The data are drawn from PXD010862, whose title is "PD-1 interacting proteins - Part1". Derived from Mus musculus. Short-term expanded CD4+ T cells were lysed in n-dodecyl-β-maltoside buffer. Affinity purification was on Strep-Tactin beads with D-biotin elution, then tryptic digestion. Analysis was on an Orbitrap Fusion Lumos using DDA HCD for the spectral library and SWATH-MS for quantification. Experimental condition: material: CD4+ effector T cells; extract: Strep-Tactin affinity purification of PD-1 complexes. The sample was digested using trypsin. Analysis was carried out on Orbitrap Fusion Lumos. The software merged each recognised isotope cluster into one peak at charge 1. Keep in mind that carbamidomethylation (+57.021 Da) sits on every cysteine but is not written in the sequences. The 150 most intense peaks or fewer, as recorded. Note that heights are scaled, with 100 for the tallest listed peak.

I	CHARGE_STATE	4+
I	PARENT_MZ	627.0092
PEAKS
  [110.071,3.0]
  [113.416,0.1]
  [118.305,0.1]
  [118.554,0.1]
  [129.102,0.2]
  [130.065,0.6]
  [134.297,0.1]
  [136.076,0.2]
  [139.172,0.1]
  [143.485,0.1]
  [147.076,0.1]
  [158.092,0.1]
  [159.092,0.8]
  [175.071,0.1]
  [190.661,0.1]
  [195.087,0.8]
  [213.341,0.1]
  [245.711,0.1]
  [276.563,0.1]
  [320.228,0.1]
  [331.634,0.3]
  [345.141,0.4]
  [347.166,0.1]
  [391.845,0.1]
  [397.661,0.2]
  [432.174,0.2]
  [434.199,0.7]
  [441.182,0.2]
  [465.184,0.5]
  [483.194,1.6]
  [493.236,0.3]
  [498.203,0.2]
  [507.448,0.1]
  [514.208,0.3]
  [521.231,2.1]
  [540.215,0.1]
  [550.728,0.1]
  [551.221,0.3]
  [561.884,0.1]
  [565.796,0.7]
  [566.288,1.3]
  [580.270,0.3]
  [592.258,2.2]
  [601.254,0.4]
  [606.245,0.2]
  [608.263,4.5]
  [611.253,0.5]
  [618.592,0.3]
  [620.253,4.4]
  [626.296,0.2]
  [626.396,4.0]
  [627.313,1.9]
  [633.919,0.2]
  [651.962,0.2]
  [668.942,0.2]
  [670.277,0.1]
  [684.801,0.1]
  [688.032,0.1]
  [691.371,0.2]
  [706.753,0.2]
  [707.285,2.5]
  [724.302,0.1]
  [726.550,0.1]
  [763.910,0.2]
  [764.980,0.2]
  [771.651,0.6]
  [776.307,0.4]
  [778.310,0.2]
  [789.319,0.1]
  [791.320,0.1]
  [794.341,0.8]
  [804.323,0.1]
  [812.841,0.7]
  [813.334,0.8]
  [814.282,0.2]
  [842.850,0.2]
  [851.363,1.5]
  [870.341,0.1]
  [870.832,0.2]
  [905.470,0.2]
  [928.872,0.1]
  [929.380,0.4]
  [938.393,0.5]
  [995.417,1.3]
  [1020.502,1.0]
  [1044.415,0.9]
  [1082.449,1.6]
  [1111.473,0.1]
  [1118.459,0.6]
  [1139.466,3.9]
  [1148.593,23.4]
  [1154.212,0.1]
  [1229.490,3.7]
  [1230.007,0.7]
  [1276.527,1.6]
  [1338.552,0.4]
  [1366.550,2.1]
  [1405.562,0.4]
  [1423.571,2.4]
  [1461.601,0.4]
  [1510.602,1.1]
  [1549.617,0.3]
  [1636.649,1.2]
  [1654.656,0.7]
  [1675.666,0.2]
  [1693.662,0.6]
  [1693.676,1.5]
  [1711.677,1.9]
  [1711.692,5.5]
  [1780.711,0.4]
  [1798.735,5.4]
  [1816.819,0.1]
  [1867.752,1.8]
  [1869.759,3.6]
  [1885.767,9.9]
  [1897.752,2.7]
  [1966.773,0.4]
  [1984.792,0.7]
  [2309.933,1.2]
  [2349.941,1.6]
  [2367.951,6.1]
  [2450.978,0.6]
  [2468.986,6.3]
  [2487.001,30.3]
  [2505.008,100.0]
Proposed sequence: HGSGSGHSSSYGQHGSGSGWSSSS(+27.99)GR
P(correct): 30%
Other possibilities: HGSGSGHSSSYGQHGSGSGWSS(+27.99)SSGR - 30%; HGSGSGHSSSYGQHGSGSGWSSS(+27.99)SGR - 30%
The fragments leave the site open.
Source protein: Hornerin (HRNR, Q86YZ3) | Taxon: Homo sapiens | Precursor neutral mass: 2504.008 Da
Interpreted peaks for the first candidate: imm(H) (110.071), imm(Y) (136.076), y1-NH3 (158.092), imm(W) (159.092), b2 (195.087), b8-H2O++ (345.141), y3 (347.166), b9++ (397.661), b10-H2O++ (432.174), y4 (434.199), b10++ (441.182), b6-H2O (465.184), b6 (483.194), y5 (521.231), b12++ (551.221), a7 (592.258), b13-H2O++ (606.245), y6 (608.263), b7 (620.253), b8 (707.285), b9-H2O (776.307), y7 (794.341), y16-NH3++ (804.323), y16++ (812.841), y8 (851.363), y9 (938.393), y10 (995.417), b11 (1044.415), y11 (1082.449), y12 (1139.466), b13 (1229.490), y13 (1276.527), a14 (1338.552), b14 (1366.550), b15-H2O (1405.562), b15 (1423.571), y15 (1461.601), b16 (1510.602), b17-H2O (1549.617), b18-H2O (1636.649), b18 (1654.656), b19-H2O (1693.676), b19 (1711.677), y17 (1711.692), y18-H2O (1780.711), y18 (1798.735), y19-H2O (1867.752), a20 (1869.759), y19 (1885.767), b20 (1897.752), b21-H2O (1966.773), b21 (1984.792), y25-H2O (2349.941), y25 (2367.951), precursor (2505.008)